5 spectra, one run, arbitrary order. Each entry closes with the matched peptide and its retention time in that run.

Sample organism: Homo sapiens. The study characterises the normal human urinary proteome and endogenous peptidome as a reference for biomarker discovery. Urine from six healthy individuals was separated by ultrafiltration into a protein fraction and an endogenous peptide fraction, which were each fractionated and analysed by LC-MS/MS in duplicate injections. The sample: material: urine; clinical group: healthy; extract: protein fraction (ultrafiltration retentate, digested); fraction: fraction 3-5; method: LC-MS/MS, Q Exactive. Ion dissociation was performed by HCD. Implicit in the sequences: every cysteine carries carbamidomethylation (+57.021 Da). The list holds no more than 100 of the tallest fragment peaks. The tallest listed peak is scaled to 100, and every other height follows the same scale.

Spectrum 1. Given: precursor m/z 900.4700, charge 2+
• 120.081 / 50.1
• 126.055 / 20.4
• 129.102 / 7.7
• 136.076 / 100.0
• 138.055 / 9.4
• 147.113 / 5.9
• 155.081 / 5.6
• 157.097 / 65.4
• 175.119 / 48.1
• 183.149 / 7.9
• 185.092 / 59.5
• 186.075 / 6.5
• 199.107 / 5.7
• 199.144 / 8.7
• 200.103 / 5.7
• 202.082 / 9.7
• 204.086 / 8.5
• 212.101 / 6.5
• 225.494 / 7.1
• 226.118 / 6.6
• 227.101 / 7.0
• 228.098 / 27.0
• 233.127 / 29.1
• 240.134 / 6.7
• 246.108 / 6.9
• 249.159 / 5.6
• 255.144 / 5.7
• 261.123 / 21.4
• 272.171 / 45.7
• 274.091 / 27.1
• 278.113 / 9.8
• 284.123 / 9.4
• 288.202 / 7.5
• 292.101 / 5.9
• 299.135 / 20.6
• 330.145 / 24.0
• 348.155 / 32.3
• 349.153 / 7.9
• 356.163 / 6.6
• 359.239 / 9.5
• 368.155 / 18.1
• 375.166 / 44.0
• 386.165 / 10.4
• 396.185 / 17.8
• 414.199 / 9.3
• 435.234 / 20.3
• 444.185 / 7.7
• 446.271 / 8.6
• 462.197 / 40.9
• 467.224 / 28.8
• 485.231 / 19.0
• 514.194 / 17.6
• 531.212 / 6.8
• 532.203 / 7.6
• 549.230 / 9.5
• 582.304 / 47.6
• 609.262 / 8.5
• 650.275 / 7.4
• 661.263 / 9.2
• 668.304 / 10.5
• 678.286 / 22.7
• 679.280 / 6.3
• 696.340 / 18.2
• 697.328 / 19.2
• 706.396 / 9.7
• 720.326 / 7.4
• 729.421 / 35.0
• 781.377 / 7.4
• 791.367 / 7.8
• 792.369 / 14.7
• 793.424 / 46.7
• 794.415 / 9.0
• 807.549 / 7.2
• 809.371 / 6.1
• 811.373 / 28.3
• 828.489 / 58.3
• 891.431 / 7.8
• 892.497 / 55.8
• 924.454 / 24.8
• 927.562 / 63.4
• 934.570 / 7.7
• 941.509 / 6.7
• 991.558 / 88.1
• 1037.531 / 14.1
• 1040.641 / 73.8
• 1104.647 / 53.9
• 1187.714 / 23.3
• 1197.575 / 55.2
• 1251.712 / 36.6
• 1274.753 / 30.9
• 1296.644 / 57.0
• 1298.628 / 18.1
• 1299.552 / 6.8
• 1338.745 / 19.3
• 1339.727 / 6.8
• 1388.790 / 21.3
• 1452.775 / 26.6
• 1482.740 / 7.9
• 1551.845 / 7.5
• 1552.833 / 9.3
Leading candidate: SPYNSFIVVSM(+15.99)LSAIR
P(correct): 99%
Explained peaks: [(136.076, "Imm-Y"), (991.558, "y9"), (1040.641, "y10-CH4SO"), (157.097, "a2"), (927.562, "y9-CH4SO"), (185.092, "b2"), (828.489, "y8-CH4SO"), (892.497, "y8"), (1104.647, "y10"), (120.081, "Imm-F"), (175.119, "y1"), (793.424, "y7"), (375.166, "internal-PYN"), (462.197, "b4"), (1251.712, "y11"), (729.421, "y7-CH4SO"), (348.155, "b3"), (1274.753, "y12-CH4SO"), (233.127, "internal-PY-CO"), (1452.775, "y13"), (330.145, "b3-H2O"), (1187.714, "y11-CH4SO"), (678.286, "b6-H2O"), (261.123, "internal-PY"), (1388.790, "y13-CH4SO"), (1338.745, "y12"), (278.113, "internal-YN"), (202.082, "internal-NS"), (706.396, "y6"), (359.239, "y3"), (549.230, "b5"), (199.144, "internal-VV"), (446.271, "y4"), (609.262, "internal-PYNSF"), (349.153, "internal-NSF"), (891.431, "b8-NH3"), (791.367, "b7-H2O"), (444.185, "b4-H2O"), (532.203, "b5-NH3"), (288.202, "y2"), (1551.845, "y14-CH4SO"), (679.280, "b6-NH3")]
Eluted at 44.5 min

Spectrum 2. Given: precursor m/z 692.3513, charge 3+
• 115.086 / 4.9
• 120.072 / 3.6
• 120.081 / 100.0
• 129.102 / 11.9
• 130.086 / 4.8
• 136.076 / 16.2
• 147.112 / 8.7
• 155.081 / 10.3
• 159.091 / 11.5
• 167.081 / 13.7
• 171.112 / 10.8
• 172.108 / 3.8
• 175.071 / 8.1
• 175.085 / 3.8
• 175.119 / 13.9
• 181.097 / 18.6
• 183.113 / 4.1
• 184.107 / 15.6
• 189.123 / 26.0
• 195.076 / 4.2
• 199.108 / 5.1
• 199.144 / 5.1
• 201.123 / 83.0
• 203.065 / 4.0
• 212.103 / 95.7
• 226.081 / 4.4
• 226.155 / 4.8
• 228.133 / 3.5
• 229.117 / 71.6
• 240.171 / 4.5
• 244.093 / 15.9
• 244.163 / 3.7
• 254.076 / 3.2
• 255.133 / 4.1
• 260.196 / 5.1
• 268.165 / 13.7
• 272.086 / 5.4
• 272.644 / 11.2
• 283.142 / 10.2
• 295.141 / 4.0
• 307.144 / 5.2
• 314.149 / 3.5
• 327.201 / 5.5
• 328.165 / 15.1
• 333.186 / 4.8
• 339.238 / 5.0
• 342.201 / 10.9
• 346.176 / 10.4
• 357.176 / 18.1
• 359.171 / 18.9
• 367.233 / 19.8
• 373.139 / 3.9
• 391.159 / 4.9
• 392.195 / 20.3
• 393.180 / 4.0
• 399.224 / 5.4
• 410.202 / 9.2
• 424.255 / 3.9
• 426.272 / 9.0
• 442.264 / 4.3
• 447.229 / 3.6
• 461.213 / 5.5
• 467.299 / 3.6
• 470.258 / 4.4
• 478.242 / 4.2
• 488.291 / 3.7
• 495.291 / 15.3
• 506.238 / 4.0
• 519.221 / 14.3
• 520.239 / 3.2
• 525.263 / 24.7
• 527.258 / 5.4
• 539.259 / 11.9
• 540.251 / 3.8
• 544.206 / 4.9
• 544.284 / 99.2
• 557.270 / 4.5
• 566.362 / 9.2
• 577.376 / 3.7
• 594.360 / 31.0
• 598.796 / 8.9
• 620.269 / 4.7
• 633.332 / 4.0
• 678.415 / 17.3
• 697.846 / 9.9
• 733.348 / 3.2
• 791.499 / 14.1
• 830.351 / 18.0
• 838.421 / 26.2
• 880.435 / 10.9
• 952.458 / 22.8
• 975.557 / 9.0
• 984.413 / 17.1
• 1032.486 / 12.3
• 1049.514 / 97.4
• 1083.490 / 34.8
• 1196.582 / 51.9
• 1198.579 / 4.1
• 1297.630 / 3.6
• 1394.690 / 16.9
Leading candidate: DLIGAPNPTFPNFFPNSAR
P(correct): 99%
Explained peaks: [(120.081, "Imm-F"), (544.284, "y5"), (1049.514, "y9"), (212.103, "internal-PN"), (201.123, "a2"), (229.117, "b2"), (1196.582, "y10"), (838.421, "y7"), (525.263, "y9++"), (952.458, "y8"), (392.195, "internal-FFP"), (359.171, "internal-FPN"), (181.097, "internal-PT-H2O"), (1394.690, "y12"), (184.107, "internal-PN-CO"), (175.119, "y1"), (1032.486, "y9-NH3"), (272.644, "y5++"), (342.201, "b3"), (171.112, "internal-IG"), (346.176, "y6++"), (283.142, "internal-APN"), (697.846, "y12++"), (410.202, "internal-PNPT"), (598.796, "y10++"), (527.258, "y5-NH3"), (399.224, "b4"), (199.108, "internal-PT"), (333.186, "y3"), (557.270, "internal-PNPTF"), (470.258, "b5"), (442.264, "a5"), (506.238, "internal-FPNF"), (295.141, "internal-FF"), (447.229, "y4"), (1297.630, "y11")]
Eluted at 44.6 min

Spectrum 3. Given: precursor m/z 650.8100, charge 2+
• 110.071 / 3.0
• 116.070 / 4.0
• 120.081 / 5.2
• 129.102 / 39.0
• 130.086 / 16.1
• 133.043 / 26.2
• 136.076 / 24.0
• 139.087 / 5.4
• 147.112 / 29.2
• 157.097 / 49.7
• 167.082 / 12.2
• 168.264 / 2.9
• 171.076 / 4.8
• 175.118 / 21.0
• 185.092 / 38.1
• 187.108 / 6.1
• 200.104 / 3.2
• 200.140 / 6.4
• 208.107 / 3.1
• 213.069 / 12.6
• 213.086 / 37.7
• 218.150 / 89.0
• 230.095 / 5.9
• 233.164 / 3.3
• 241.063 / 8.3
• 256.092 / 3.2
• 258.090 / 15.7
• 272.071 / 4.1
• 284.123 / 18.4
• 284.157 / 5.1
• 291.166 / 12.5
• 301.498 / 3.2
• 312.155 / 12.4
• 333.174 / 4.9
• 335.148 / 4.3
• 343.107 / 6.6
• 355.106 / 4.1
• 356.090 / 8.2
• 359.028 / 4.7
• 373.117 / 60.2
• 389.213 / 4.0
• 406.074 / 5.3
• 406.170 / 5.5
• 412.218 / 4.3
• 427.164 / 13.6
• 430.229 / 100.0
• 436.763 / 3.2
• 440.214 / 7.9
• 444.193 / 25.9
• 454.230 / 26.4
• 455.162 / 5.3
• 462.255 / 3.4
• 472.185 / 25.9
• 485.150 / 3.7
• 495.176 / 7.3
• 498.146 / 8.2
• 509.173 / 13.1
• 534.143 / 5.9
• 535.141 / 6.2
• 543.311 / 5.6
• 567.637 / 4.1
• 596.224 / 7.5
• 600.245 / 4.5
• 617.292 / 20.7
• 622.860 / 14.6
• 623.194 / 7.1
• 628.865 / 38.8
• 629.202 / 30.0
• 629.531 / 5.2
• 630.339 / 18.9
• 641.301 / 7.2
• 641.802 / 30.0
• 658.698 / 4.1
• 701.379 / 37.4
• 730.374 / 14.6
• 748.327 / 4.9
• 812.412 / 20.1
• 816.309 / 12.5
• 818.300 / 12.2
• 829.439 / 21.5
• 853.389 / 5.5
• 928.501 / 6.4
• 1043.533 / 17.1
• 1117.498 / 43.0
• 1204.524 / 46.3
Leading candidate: CPDVQASLPDAK
P(correct): 90%
Explained peaks: [(430.229, "y4"), (218.150, "y2"), (373.117, "b3"), (129.102, "y1-H2O"), (185.092, "internal-PD-CO"), (213.086, "internal-PD"), (701.379, "y7"), (641.802, "precursor-H2O++"), (147.112, "y1"), (133.043, "a1"), (472.185, "b4"), (444.193, "a4"), (829.439, "y8"), (812.412, "y8-NH3"), (630.339, "y6"), (284.123, "internal-PDA"), (1043.533, "y10"), (130.086, "y1-NH3"), (258.090, "b2"), (312.155, "internal-PDV"), (440.214, "internal-PDVQ"), (200.140, "y2-H2O"), (928.501, "y9"), (230.095, "a2"), (543.311, "y5"), (853.389, "b8-H2O"), (333.174, "y3"), (600.245, "b5"), (412.218, "y4-H2O"), (355.106, "b3-H2O"), (200.104, "internal-QA")]
Eluted at 23.2 min

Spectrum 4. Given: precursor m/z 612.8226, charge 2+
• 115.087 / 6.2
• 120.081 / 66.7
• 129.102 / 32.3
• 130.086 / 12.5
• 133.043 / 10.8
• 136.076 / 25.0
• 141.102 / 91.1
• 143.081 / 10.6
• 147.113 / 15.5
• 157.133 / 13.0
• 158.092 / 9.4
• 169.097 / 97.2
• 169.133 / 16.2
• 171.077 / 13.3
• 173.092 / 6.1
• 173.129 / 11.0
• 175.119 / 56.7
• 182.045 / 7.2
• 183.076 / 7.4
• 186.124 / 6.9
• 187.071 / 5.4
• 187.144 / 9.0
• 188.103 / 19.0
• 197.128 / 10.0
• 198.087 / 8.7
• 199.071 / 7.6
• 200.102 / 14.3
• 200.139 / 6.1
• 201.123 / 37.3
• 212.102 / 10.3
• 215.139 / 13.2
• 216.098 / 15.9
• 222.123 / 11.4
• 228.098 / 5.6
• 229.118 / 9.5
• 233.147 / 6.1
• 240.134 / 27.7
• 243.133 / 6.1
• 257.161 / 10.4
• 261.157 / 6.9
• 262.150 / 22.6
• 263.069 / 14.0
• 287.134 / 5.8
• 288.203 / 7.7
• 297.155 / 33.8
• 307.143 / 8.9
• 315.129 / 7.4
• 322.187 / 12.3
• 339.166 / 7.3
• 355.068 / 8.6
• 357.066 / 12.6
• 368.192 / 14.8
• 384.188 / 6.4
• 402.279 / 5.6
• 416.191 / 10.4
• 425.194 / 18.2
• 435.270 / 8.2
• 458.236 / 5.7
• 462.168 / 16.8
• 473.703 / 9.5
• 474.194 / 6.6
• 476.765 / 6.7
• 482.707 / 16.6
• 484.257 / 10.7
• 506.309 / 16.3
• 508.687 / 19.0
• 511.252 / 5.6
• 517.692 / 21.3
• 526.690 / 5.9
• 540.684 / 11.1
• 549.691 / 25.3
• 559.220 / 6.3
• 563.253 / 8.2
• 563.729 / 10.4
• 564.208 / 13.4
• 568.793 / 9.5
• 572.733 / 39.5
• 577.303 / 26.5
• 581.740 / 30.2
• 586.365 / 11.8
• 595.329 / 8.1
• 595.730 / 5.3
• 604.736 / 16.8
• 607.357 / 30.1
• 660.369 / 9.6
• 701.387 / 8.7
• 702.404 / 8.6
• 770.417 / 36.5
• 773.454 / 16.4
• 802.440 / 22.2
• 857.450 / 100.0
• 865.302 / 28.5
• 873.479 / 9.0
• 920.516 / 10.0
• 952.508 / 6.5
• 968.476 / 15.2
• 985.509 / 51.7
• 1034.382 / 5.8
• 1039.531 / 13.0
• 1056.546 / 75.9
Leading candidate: APAQSYTALFR
P(correct): 99%
Explained peaks: [(857.450, "y7"), (169.097, "b2"), (141.102, "a2"), (1056.546, "y9"), (120.081, "Imm-F"), (175.119, "y1"), (985.509, "y8"), (770.417, "y6"), (297.155, "internal-PAQ"), (607.357, "y5"), (240.134, "b3"), (577.303, "y10++"), (136.076, "Imm-Y"), (188.103, "internal-QS-CO"), (506.309, "y4"), (216.098, "internal-QS"), (968.476, "y8-NH3"), (368.192, "b4"), (200.102, "internal-AQ"), (322.187, "y2"), (222.123, "b3-H2O"), (484.257, "y8-H2O++"), (568.793, "y10-NH3++"), (158.092, "y1-NH3"), (198.087, "internal-QS-H2O"), (435.270, "y3"), (261.157, "internal-LF"), (384.188, "internal-PAQS"), (173.092, "internal-TA"), (287.134, "internal-AQS")]
Eluted at 33.0 min

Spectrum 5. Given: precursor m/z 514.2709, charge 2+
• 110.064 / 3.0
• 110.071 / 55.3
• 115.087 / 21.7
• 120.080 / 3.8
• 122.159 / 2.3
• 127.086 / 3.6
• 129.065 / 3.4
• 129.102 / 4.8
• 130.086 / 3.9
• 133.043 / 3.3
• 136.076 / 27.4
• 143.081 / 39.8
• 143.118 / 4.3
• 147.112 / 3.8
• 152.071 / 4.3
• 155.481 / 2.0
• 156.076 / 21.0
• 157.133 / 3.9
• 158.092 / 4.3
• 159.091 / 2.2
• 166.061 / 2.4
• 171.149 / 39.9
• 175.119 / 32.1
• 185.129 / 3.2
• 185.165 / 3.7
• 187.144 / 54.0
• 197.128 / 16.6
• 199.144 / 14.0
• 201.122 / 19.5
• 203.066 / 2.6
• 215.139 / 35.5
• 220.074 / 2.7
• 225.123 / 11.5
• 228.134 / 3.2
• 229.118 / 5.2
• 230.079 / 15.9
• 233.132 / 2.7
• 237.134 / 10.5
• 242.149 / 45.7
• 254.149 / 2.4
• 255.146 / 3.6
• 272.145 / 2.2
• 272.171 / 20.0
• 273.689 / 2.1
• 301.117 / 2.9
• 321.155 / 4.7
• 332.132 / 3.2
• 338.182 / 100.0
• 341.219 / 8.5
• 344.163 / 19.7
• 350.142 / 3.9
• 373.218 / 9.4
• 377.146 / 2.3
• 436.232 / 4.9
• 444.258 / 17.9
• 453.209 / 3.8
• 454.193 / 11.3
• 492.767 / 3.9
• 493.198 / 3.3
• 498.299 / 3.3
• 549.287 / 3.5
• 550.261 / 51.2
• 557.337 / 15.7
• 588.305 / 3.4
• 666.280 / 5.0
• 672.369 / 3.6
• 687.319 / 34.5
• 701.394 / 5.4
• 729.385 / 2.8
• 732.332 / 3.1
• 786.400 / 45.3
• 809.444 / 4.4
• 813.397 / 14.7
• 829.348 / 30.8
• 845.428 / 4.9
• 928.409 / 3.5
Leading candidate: (+43.01)-VVVHPDYR
P(correct): 99%
Explained peaks: [(338.182, "y2"), (110.071, "Imm-H"), (550.261, "y4"), (242.149, "b2"), (171.149, "internal-VV-CO"), (143.081, "b1"), (687.319, "y5"), (175.119, "y1"), (136.076, "Imm-Y"), (115.087, "a1"), (344.163, "y5++"), (199.144, "internal-VV"), (237.134, "internal-VH"), (341.219, "b3"), (321.155, "y2-NH3"), (158.092, "y1-NH3"), (453.209, "y3")]
Eluted at 23.5 min